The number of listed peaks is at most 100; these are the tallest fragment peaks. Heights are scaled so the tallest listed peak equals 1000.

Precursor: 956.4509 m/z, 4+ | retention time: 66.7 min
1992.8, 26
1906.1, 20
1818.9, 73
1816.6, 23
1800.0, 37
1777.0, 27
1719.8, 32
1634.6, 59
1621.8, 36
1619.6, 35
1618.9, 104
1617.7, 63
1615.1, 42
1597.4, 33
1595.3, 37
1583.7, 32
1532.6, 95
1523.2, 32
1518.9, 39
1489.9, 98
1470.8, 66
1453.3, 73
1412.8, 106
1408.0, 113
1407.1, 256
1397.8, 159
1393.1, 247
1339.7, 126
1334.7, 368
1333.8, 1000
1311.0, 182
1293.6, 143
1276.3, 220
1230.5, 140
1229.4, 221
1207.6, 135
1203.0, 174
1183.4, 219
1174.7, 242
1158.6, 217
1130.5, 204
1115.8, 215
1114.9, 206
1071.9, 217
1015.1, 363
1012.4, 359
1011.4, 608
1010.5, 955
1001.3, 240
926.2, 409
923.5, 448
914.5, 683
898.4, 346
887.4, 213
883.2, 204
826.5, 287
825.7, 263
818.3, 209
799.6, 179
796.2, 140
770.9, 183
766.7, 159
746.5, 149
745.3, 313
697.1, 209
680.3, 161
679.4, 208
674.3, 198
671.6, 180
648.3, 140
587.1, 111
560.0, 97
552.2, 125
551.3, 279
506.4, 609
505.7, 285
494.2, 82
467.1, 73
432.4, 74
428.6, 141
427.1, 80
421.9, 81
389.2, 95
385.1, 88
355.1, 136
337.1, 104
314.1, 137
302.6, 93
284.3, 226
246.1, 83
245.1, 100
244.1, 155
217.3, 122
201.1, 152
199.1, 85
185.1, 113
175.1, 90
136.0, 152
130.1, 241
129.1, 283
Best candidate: GFVVRDAPWTTGSN(deam)EKAPDMSSSEDFPSFGAPVAHK - very low, 30%; GFVVRDAPWTTGSNEKAPDMSSSEDFPSFGAPVAHK as its M+1 isotope - very low, 15%
Neutral mass: 3821.774 Da
Peak assignments under the best match:
- y1-18, 129.1
- y2, 284.3
- y3, 355.1
- b4-18, 385.1
- b8^2+, 421.9
- y5, 551.3
- y5 isotope, 552.2
- b6, 674.3
- y7, 679.4
- b7 or b14^2+, 745.3
- y8, 826.5
- y10, 1010.5
- y10 isotope, 1011.4
- b19^2+, 1015.1
- b21-18^2+, 1115.8
- b24^2+, 1276.3
- b25^2+, 1333.8
- b26^2+, 1407.1
- y14-18, 1470.8
- b15, 1618.9
- b17-18, 1800.0

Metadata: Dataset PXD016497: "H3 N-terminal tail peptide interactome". The sample was obtained from Xenopus laevis. Proteins were subjected to digestion with trypsin. The measurements used Orbitrap Fusion as the mass spectrometer and HCD for fragmentation. MS2 resolution: low (0.5 m/z tolerance).